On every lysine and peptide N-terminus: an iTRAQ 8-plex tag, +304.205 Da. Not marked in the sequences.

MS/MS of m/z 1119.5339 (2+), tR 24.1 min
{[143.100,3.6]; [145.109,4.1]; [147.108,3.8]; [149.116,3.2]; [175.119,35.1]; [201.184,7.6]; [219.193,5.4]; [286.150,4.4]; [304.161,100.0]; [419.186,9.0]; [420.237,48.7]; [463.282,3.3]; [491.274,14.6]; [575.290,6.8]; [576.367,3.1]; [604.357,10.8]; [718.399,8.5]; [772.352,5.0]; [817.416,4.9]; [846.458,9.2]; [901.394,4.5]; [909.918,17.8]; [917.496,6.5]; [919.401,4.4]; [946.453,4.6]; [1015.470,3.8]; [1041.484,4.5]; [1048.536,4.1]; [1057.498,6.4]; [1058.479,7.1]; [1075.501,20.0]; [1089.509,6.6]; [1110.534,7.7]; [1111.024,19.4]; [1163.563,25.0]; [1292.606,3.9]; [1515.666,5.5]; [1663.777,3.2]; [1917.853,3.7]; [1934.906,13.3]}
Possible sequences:
* DALNQAMDEELERDER	very high, 99%
Modifications: only the fixed ones
Molecular formula: C83[13C]7H148N27[15N]O36S
Monoisotopic mass: 2237.0537 Da
Precursor error: -0.2 ppm
Bond coverage: 14 of 15
Order not fixed by the main ion series: L11-E12
Identified fragments: y1 at 175.119; y2 at 304.161; y3 at 419.186; y4 at 575.290; y6 at 817.416; y7 at 946.453; y8 at 1075.501; y15^2 at 909.918; b1 at 420.237; b2 at 491.274; b3 at 604.357; b4 at 718.399; b5 at 846.458; b6 at 917.496; b7 at 1048.536; b8 at 1163.563; b9 at 1292.606; b12 at 1663.777; b14 at 1934.906; y2-18 at 286.150; y8-18 at 1057.498; y8-17 at 1058.479; y15-17^2 at 901.394; b14-17 at 1917.853; a2 at 463.282; a3 at 576.367; p-18^2 at 1110.534; p-17^2 at 1111.024

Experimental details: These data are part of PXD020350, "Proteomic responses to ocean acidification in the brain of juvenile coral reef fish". The sample comes from Acanthochromis polyacanthus. Digestion: trypsin. The instrument used was Q Exactive HF.